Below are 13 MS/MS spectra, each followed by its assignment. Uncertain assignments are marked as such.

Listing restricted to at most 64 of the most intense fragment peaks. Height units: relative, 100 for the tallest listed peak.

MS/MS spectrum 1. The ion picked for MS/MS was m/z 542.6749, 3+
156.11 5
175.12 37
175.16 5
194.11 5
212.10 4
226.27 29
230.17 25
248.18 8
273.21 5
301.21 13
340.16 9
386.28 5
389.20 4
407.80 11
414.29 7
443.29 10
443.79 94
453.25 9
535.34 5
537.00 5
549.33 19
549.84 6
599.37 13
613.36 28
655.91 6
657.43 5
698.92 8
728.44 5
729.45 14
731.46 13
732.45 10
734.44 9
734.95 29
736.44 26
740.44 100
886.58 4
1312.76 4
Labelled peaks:
175.12 → y1 +R
740.44 → y6
301.21 → b1 +(+229.16)-A
414.29 → b2 +L
386.28 → b3^2 +K(+229.16)
886.58 → b4 +D
443.79 → b4^2
549.33 → b6^2 +PN
613.36 → b7^2 +Q
273.21 → a1
537.00 → precursor-NH3^3
212.10 → PN internal
340.16 → PNQ internal
230.17 → tag ion
Rank 1: (+229.16)-ALK(+229.16)DPNQLIR (near certain, 99%)
Monoisotopic mass: 1625.0030 Da; Matched intensity: 60%

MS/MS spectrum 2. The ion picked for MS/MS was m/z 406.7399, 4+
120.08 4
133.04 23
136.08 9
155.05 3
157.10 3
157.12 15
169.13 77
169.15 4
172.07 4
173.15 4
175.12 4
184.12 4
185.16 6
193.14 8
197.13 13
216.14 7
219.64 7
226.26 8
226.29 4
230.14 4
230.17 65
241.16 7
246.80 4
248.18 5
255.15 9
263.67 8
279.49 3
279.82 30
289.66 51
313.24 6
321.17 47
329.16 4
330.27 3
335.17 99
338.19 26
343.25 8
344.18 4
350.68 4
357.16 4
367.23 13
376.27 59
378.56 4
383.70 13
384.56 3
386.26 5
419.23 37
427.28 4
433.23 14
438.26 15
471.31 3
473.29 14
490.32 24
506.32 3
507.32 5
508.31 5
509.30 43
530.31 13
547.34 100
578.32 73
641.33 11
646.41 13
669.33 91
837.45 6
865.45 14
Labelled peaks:
376.27 → y1 +K(+229.16)
490.32 → y2 +N
547.34 → y3 +G
646.41 → y4 +V
367.23 → b1 +(+229.16)-H
184.12 → b1^2
438.26 → b2 +A
219.64 → b2^2
509.30 → b3 +A
255.15 → b3^2
669.33 → b4 +C(+57.02)
335.17 → b4^2
383.70 → b5^2 +P
865.45 → b6 +V
433.23 → b6^2
473.29 → y2-NH3
530.31 → y3-NH3
641.33 → a4
837.45 → a6
157.10 → VG internal
169.13 → PV-CO internal
172.07 → GN internal
197.13 → PV internal
357.16 → C(+57.02)PV internal
133.04 → Imm-C(cam)
230.17 → tag ion
Rank 1: (+229.16)-HAAC(+57.02)PVLVGNK(+229.16) (near certain, 99%)
Monoisotopic mass: 1622.9332 Da; Matched intensity: 64%

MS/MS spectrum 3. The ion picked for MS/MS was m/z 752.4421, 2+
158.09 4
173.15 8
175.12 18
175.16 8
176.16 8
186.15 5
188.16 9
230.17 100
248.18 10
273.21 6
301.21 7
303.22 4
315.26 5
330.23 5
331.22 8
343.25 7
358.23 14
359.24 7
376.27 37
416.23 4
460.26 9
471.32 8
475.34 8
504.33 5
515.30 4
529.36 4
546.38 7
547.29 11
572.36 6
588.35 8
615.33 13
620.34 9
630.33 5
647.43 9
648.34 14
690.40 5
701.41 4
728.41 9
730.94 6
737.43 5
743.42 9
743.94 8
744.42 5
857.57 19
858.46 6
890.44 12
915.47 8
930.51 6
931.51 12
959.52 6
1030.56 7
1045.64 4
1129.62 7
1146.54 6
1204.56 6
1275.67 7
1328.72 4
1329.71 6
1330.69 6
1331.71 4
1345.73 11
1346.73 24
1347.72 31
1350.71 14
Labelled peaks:
376.27 → y1 +K(+229.16)
504.33 → y3 +AG
343.25 → b1 +(+229.16)-L
529.36 → b3 +VS
858.46 → y6-H2O
315.26 → a1
743.42 → precursor-H2O^2
743.94 → precursor-NH3^2
230.17 → tag ion
Rank 1: (+229.16)-LVSVQEDAGK(+229.16) (toss-up, 55%); else (+229.16)-QLETLGQEK(+229.16) (long shot, 15%)

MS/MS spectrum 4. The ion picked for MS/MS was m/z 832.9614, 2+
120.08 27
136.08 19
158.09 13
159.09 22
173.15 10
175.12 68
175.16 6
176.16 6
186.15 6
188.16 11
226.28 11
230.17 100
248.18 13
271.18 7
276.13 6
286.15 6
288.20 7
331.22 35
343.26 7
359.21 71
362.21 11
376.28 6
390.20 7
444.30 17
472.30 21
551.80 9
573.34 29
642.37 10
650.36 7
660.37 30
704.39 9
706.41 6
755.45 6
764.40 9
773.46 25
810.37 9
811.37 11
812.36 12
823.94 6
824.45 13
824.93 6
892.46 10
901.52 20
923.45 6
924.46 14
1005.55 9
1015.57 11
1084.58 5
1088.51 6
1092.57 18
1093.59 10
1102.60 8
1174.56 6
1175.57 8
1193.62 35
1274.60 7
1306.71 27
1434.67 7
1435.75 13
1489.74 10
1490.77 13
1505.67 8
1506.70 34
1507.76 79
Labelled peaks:
175.12 → y1 +R
288.20 → y2 +L
650.36 → y5 +SFQ
764.40 → y6 +N
892.46 → y7 +Q
1005.55 → y8 +L
1092.57 → y9 +S
1193.62 → y10 +T
1306.71 → y11 +I
359.21 → b1 +(+229.16)-E
472.30 → b2 +I
573.34 → b3 +T
660.37 → b4 +S
773.46 → b5 +L
901.52 → b6 +Q
1015.57 → b7 +N
1102.60 → b8 +S
158.09 → y1-NH3
271.18 → y2-NH3
642.37 → b4-H2O
755.45 → b5-H2O
1084.58 → b8-H2O
331.22 → a1
444.30 → a2
824.45 → precursor-NH3^2
276.13 → FQ internal
120.08 → Imm-F
230.17 → tag ion
Rank 1: (+229.16)-EITSLQNSFQLR (near certain, 99%)
Monoisotopic mass: 1663.9096 Da; Matched intensity: 60%

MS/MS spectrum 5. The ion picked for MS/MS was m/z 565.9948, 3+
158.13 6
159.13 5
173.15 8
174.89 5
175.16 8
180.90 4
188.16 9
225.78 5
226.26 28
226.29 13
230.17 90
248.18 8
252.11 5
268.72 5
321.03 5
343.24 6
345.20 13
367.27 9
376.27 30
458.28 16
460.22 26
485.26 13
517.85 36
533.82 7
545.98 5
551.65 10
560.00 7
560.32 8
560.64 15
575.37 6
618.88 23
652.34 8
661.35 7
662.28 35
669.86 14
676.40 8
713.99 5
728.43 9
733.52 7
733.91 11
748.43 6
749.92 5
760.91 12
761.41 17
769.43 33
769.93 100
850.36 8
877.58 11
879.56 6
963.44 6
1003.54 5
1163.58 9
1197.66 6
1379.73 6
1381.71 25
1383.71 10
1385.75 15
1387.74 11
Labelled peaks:
376.27 → y1 +K(+229.16)
733.52 → y2 +K(+229.16)
367.27 → y2^2
517.85 → y5^2 +STL
575.37 → y6^2 +D
618.88 → y7^2 +S
676.40 → y8^2 +D
345.20 → b1 +(+229.16)-D
460.22 → b2 +D
662.28 → b4 +SD
850.36 → b6 +ST
963.44 → b7 +L
652.34 → b8-NH3^2
560.00 → precursor-H2O^3
560.32 → precursor-NH3^3
230.17 → tag ion
Rank 1: (+229.16)-DDSDSTLK(+229.16)K(+229.16) (near certain, 99%)
Monoisotopic mass: 1694.9659 Da; Matched intensity: 38%

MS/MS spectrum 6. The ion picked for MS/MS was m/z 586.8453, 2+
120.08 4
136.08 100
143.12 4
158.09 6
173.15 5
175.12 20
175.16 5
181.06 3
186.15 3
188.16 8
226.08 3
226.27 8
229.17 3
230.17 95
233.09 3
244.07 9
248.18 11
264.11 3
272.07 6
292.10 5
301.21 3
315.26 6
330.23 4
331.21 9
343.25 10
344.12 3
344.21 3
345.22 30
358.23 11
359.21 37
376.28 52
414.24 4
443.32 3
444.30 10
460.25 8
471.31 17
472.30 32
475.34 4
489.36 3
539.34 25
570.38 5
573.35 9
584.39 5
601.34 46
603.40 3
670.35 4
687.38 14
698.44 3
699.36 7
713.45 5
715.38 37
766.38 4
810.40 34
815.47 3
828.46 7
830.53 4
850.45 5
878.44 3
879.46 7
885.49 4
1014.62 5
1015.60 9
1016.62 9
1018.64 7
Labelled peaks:
175.12 → y1 +R
345.22 → y3 +GI
460.25 → y4 +D
815.47 → y7 +LLE
358.23 → b1 +(+229.16)-Q
471.31 → b2 +L
584.39 → b3 +L
713.45 → b4 +E
828.46 → b5 +D
885.49 → b6 +G
158.09 → y1-NH3
330.23 → a1
443.32 → a2
230.17 → tag ion
Rank 1: (+229.16)-QLLEDGIR (near certain, 99%)
Monoisotopic mass: 1171.6764 Da; Matched intensity: 27%

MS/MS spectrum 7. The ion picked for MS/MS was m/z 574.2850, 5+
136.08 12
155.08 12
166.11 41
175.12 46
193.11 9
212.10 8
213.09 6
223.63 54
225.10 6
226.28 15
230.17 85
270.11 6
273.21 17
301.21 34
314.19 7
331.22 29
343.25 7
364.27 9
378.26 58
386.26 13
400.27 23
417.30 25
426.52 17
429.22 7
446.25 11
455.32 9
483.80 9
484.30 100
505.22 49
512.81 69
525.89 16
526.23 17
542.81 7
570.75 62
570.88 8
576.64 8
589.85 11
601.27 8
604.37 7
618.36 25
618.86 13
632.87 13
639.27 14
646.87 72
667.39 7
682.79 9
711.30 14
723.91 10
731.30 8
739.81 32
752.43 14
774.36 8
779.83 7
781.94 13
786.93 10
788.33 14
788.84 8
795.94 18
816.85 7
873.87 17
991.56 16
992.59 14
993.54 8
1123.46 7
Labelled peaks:
175.12 → y1 +R
331.22 → y2 +R
166.11 → y2^2
446.25 → y3 +D
223.63 → y3^2
505.22 → y9^2
570.75 → y10^2 +M
639.27 → y11^2 +H
426.52 → y11^3
682.79 → y12^2 +S
711.30 → y13^2 +G
739.81 → y14^2 +G
525.89 → y15^3 +P
816.85 → y16^2 +G
873.87 → y18^2 +GG
301.21 → b1 +(+229.16)-A
378.26 → b3^2 +PK(+229.16)
484.30 → b5^2 +PD
512.81 → b6^2 +G
589.85 → b8^2 +PG
618.36 → b9^2 +G
646.87 → b10^2 +G
723.91 → b12^2 +PG
752.43 → b13^2 +G
795.94 → b14^2 +S
576.64 → b15^3 +H
314.19 → y2-NH3
429.22 → y3-NH3
601.27 → y5-NH3
1123.46 → y10-NH3
731.30 → y14-NH3^2
779.83 → y15-NH3^2
786.93 → b14-H2O^2
273.21 → a1
570.88 → precursor-NH3^5
155.08 → GP internal
212.10 → GPG internal
213.09 → PD internal
225.10 → SH internal
270.11 → PDG internal
455.32 → PK(+229.16) internal
667.39 → PK(+229.16)PD internal
136.08 → Imm-Y
230.17 → tag ion
526.23 → y15^3 isotope
Rank 1: (+229.16)-APK(+229.16)PDGPGGGPGGSHMGGNYGDDRR (near certain, 99%)
Monoisotopic mass: 2866.3935 Da; Matched intensity: 82%

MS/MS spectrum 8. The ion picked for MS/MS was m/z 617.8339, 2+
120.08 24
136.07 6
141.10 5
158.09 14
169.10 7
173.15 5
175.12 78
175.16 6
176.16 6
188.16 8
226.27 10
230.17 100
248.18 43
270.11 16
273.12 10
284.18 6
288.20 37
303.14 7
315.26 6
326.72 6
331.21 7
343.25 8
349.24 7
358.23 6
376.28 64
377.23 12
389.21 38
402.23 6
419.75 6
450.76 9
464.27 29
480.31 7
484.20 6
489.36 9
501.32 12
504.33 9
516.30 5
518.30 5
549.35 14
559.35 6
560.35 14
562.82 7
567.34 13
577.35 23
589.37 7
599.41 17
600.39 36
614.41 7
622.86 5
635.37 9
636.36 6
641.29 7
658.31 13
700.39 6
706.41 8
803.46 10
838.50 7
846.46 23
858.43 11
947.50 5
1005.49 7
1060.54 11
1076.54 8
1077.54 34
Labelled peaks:
175.12 → y1 +R
389.21 → y3 +VD
658.31 → y6 +PGD
858.43 → y8 +SL
464.27 → b2 +(+229.16)-FS
577.35 → b3 +L
846.46 → b6 +PGD
1060.54 → b8 +VD
158.09 → y1-NH3
273.12 → y2-NH3
641.29 → y6-NH3
559.35 → b3-H2O
349.24 → a1
549.35 → a3
270.11 → PGD internal
484.20 → PGDVD internal
120.08 → Imm-F
230.17 → tag ion
Rank 1: (+229.16)-FSLPGDVDR (near certain, 99%)
Monoisotopic mass: 1233.6556 Da; Matched intensity: 45%

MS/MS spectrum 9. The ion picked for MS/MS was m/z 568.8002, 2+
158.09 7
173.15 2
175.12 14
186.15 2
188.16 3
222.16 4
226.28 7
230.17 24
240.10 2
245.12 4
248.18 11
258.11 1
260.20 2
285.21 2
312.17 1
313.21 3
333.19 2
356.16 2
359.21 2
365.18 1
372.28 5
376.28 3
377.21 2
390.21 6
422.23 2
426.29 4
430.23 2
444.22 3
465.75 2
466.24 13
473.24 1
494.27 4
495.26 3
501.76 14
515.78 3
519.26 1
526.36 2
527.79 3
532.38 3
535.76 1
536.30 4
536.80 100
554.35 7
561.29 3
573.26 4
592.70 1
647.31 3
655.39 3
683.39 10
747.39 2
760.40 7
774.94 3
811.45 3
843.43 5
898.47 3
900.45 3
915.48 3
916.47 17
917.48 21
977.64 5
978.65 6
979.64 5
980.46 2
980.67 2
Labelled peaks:
175.12 → y1 +R
390.21 → y3 +NT
647.31 → y5 +QE
760.40 → y6 +L
377.21 → b1 +(+229.16)-M(+15.99)
747.39 → b4 +LQE
158.09 → y1-NH3
426.29 → b2-CH4SO
554.35 → b3-CH4SO
683.39 → b4-CH4SO
843.43 → b5-H2O
536.80 → precursor-CH4SO^2
230.17 → tag ion
Rank 1: (+229.16)-M(+15.99)LQENTR (very likely, 90%)
Monoisotopic mass: 1135.5858 Da; Matched intensity: 48%

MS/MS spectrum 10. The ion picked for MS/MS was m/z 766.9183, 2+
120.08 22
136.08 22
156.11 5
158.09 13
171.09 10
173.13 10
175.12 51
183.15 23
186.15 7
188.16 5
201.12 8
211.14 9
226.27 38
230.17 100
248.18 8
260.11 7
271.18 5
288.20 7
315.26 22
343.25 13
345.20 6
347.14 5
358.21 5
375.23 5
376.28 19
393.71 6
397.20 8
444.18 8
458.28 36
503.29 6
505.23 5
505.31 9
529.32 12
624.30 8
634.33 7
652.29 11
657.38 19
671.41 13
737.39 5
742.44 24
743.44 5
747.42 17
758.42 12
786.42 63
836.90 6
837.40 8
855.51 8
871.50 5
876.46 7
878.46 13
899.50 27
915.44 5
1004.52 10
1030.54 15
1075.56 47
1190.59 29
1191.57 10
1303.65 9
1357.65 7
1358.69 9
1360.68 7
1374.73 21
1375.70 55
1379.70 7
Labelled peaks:
175.12 → y1 +R
288.20 → y2 +L
375.23 → y3 +S
503.29 → y4 +Q
634.33 → y5 +M
747.42 → y6 +I
876.46 → y7 +E
1004.52 → y8 +Q
1075.56 → y9 +A
1190.59 → y10 +D
343.25 → b1 +(+229.16)-I
458.28 → b2 +D
529.32 → b3 +A
657.38 → b4 +Q
786.42 → b5 +E
899.50 → b6 +I
1030.54 → b7 +M
158.09 → y1-NH3
271.18 → y2-NH3
358.21 → y3-NH3
315.26 → a1
758.42 → a5
173.13 → SL-CO internal
201.12 → SL internal
260.11 → MQ internal
347.14 → MQS internal
230.17 → tag ion
Rank 1: (+229.16)-IDAQEIMQSLR (near certain, 99%)
Monoisotopic mass: 1531.8231 Da; Matched intensity: 55%

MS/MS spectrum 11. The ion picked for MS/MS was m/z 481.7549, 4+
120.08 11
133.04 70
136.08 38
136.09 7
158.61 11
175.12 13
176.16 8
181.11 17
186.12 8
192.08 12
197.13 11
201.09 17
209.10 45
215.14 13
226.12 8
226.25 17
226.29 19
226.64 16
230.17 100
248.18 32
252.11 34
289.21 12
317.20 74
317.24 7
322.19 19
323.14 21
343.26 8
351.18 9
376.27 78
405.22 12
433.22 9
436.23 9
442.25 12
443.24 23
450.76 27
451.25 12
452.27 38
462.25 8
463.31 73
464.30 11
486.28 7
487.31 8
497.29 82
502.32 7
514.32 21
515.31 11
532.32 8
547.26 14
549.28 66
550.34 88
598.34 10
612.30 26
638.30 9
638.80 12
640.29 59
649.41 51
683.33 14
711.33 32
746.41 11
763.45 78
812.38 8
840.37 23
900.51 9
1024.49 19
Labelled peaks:
376.27 → y1 +K(+229.16)
463.31 → y2 +S
550.34 → y3 +S
649.41 → y4 +V
763.45 → y5 +N
900.51 → y6 +H
450.76 → y6^2
486.28 → y7^2 +A
405.22 → y9^3 +EI
317.20 → b1 +(+229.16)-S
640.29 → b3 +YC(+57.02)
711.33 → b4 +A
840.37 → b5 +E
1024.49 → b7 +IA
638.30 → b9^2 +HN
532.32 → y3-H2O
746.41 → y5-NH3
442.25 → y6-NH3^2
598.34 → y9-H2O^2
462.25 → b2-H2O
289.21 → a1
452.27 → a2
612.30 → a3
683.33 → a4
812.38 → a5
181.11 → AH-CO internal
201.09 → AE internal
209.10 → AH internal
252.11 → HN internal
322.19 → IAH internal
323.14 → AHN internal
351.18 → HNV internal
436.23 → IAHN internal
133.04 → Imm-C(cam)
136.08 → Imm-Y
230.17 → tag ion
638.80 → b9^2 isotope
Rank 1: (+229.16)-SYC(+57.02)AEIAHNVSSK(+229.16) (near certain, 99%)
Monoisotopic mass: 1922.9926 Da; Matched intensity: 72%

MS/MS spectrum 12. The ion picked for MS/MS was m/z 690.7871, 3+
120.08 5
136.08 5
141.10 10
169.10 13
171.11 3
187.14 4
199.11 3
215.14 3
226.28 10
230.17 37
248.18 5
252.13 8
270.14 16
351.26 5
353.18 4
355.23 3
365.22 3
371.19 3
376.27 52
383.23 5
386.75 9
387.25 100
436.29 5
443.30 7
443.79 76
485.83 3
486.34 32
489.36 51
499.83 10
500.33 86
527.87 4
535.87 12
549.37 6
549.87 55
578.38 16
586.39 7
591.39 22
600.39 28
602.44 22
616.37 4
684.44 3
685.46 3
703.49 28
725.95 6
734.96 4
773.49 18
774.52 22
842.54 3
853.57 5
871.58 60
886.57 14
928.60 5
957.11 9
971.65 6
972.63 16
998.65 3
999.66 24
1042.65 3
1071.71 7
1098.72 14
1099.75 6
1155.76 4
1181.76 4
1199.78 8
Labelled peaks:
376.27 → y1 +K(+229.16)
489.36 → y2 +L
602.44 → y3 +I
703.49 → y4 +T
774.52 → y5 +A
871.58 → y6 +P
436.29 → y6^2
972.63 → y7 +T
773.49 → b3 +(+229.16)-AK(+229.16)D
387.25 → b3^2
886.57 → b4 +L
443.79 → b4^2
999.66 → b5 +I
500.33 → b5^2
1098.72 → b6 +V
549.87 → b6^2
1199.78 → b7 +T
600.39 → b7^2
684.44 → b9^2 +PA
734.96 → b10^2 +T
853.57 → y6-H2O
1181.76 → b7-H2O
591.39 → b7-H2O^2
725.95 → b10-H2O^2
141.10 → PA-CO internal
169.10 → PA internal
171.11 → TP-CO internal
187.14 → TI-CO internal
199.11 → TP internal
215.14 → TI internal
252.13 → TPA-H2O internal
270.14 → TPA internal
371.19 → TPAT internal
383.23 → PATI internal
230.17 → tag ion
Rank 1: (+229.16)-AK(+229.16)DLIVTPATILK(+229.16) (near certain, 99%)
Monoisotopic mass: 2069.3432 Da; Matched intensity: 80%

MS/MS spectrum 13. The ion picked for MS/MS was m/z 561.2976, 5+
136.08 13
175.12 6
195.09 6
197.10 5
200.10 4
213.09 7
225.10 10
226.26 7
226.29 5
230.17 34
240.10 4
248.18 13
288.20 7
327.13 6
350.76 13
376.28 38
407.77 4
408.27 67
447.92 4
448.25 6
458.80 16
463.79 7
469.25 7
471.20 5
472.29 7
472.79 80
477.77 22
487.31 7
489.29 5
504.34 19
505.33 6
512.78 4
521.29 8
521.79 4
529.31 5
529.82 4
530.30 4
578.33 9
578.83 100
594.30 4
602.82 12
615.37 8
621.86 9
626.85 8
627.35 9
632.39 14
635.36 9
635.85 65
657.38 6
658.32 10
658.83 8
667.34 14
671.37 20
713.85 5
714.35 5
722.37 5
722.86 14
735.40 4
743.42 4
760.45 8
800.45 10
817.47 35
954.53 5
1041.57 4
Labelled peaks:
376.28 → y1 +K(+229.16)
504.34 → y2 +Q
632.39 → y3 +Q
760.45 → y4 +Q
817.47 → y5 +G
954.53 → y6 +H
477.77 → y6^2
1041.57 → y7 +S
521.29 → y7^2
602.82 → y8^2 +Y
667.34 → y9^2 +E
350.76 → b2^2 +(+229.16)-IK(+229.16)
408.27 → b3^2 +D
472.79 → b4^2 +E
578.83 → b6^2 +PD
635.85 → b7^2 +N
671.37 → b8^2 +A
735.40 → b9^2 +Q
487.31 → y2-NH3
615.37 → y3-NH3
743.42 → y4-NH3
800.45 → y5-NH3
469.25 → y6-NH3^2
512.78 → y7-NH3^2
594.30 → y8-NH3^2
658.83 → y9-NH3^2
722.37 → y10-H2O^2
722.86 → y10-NH3^2
463.79 → b4-H2O^2
626.85 → b7-H2O^2
195.09 → HG internal
197.10 → SH-CO internal
200.10 → AQ internal
213.09 → PD internal
225.10 → SH internal
327.13 → PDN internal
136.08 → Imm-Y
230.17 → tag ion
627.35 → b7-H2O^2 isotope
Rank 1: (+229.16)-IK(+229.16)DEPDNAQEYSHGQQQK(+229.16) (near certain, 99%)
Monoisotopic mass: 2801.4553 Da; Matched intensity: 81%

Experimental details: Sample organism: Homo sapiens. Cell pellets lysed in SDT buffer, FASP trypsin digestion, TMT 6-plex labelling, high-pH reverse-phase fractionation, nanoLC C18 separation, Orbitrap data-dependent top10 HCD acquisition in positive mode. Protease for the digest: trypsin. The peptide ions were fragmented by HCD; the mass spectrometer was Orbitrap Fusion.